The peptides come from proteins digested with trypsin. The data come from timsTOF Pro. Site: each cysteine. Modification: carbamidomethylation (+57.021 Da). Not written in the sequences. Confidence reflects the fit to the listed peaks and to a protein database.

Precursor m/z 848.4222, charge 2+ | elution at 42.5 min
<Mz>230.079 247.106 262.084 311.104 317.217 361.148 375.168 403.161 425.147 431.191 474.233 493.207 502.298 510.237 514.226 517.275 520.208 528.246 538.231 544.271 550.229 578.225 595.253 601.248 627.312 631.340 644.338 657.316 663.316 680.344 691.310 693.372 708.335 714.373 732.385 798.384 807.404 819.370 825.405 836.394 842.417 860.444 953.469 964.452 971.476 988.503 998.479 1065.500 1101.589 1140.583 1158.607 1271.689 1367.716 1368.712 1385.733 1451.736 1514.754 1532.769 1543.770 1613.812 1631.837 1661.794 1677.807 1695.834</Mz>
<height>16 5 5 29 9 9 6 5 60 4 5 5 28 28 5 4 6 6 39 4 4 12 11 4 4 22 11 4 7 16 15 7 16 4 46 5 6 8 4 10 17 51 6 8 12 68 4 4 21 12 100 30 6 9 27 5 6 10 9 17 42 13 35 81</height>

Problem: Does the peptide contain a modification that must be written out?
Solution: Yes: oxidation on M2.

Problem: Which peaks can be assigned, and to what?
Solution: 247.106 is b2-CH4SO; 262.084 is internal M[Oxidation]N; 311.104 is b2; 317.217 is y3; 361.148 is b3-CH4SO; 375.168 is internal M[Oxidation]NL; 425.147 is b3; 474.233 is b4-CH4SO; 502.298 is y5; 510.237 is a4; 538.231 is b4; 578.225 is b5-NH3; 595.253 is b5; 631.340 is y6; 644.338 is b6-CH4SO; 680.344 is a6; 691.310 is b6-NH3; 693.372 is y13++; 708.335 is b6; 714.373 is y7-H2O; 732.385 is y7; 819.370 is b7-NH3; 836.394 is b7; 860.444 is y8; 964.452 is b8; 971.476 is y9-NH3; 988.503 is y9; 1065.500 is b9; 1101.589 is y10; 1158.607 is y11; 1271.689 is y12; 1367.716 is y13-H2O; 1368.712 is y13-NH3; 1385.733 is y13; 1514.754 is y14-H2O; 1532.769 is y14; 1695.834 is p

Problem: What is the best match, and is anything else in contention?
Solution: YM[Oxidation]NLGLQQTEGQGLK (0.99)

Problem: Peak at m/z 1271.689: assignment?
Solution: The peak at m/z 1271.689 comes from y12, that is, the last 12 residues (LGLQQTEGQGLK), charge 1+.

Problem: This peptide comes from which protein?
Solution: Carboxylic ester hydrolase (A0A8C1IEV1, Cyprinus carpio), residues 516 to 530; number of other genes with the same peptide: 3.

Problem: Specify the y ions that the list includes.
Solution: y3, y5, y6, y7, y8, y9, y10, y11, y12, y13 and y14.